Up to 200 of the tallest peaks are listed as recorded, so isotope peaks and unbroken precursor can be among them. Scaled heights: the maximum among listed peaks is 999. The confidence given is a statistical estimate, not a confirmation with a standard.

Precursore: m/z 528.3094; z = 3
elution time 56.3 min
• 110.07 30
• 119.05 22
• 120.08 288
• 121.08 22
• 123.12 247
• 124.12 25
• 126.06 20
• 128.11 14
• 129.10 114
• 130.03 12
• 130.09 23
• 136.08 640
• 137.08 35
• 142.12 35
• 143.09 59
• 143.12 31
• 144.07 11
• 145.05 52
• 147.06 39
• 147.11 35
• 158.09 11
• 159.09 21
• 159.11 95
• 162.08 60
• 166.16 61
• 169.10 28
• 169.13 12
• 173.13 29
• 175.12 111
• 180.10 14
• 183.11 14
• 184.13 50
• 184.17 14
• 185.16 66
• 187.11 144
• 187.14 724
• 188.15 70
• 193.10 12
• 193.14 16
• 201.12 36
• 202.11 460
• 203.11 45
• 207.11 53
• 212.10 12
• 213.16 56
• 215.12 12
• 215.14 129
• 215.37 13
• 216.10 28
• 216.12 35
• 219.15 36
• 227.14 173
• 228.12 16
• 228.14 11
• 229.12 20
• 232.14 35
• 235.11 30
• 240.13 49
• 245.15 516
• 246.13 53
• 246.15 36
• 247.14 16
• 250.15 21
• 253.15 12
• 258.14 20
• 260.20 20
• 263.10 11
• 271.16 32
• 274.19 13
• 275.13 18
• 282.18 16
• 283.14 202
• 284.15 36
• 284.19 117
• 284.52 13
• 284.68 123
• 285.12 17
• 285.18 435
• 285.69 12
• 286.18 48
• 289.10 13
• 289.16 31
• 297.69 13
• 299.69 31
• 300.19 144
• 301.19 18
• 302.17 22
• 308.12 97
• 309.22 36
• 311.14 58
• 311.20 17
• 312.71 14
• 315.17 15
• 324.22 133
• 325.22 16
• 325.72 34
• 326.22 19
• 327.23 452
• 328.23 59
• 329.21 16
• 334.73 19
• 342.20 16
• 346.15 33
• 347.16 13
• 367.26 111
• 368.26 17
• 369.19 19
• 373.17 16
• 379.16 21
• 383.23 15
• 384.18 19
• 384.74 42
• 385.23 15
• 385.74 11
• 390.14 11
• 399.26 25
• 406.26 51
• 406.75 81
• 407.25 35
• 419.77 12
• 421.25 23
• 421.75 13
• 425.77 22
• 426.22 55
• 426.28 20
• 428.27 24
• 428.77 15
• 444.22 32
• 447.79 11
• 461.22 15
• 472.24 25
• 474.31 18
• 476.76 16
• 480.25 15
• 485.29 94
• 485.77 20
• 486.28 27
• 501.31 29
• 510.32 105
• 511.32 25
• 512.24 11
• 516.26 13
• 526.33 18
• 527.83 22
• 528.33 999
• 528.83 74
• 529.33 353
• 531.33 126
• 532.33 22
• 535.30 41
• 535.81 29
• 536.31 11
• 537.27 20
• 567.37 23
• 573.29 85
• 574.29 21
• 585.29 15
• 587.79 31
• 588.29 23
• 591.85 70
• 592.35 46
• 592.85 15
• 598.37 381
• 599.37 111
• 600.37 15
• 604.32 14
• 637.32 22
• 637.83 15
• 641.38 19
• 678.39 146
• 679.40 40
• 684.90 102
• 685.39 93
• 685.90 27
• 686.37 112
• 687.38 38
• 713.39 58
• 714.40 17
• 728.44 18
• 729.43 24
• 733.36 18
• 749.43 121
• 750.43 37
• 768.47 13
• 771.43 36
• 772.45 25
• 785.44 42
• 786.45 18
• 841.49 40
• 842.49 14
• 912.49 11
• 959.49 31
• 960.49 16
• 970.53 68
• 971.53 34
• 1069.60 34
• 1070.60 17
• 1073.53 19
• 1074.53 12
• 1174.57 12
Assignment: TISVLVEKDPGGLVR
Conf.: 0.99
Other contenders: none
Modifications: none
Formula: C70H123N19O22
Calculated mass: 1581.9090 Da
Precursor error: -1.7 ppm
Bonds covered: 11 of 14
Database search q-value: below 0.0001
Measured neutral mass: 1581.906 Da
Matched peaks:
- 175.12: y1
- 274.19: y2
- 501.31: y5
- 598.37: y6
- 299.69: y6^2
- 713.39: y7
- 841.49: y8
- 421.25: y8^2
- 970.53: y9
- 485.77: y9^2
- 1069.60: y10
- 535.30: y10^2
- 591.85: y11^2
- 641.38: y12^2
- 684.90: y13^2
- 215.14: b2
- 302.17: b3
- 158.09: y1-NH3
- 476.76: y9-H2O^2
- 383.23: b4-H2O
- 187.14: a2
- 212.10: internal PGG
- 282.18: internal ISV-H2O
- 300.19: internal ISV
- 342.20: internal LVE
- 373.17: internal EKD
- 399.26: internal SVLV
- 472.24: internal VEKD
- 188.15: a2 13C
- 301.19: internal ISV 13C
- 421.75: y8^2 13C
- 535.81: y10^2 13C
- 536.31: y10^2 13C2
- 592.35: y11^2 13C
- 592.85: y11^2 13C2
- 599.37: y6 13C
- 600.37: y6 13C2
- 685.39: y13^2 13C
- 685.90: y13^2 13C2
- 714.40: y7 13C
- 842.49: y8 13C
- 971.53: y9 13C
- 1070.60: y10 13C

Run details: The sample was taken from Ectocarpus siliculosus. The sample was digested using trypsin. For these measurements the instrument was Q Exactive HF-X and fragmentation was done by HCD.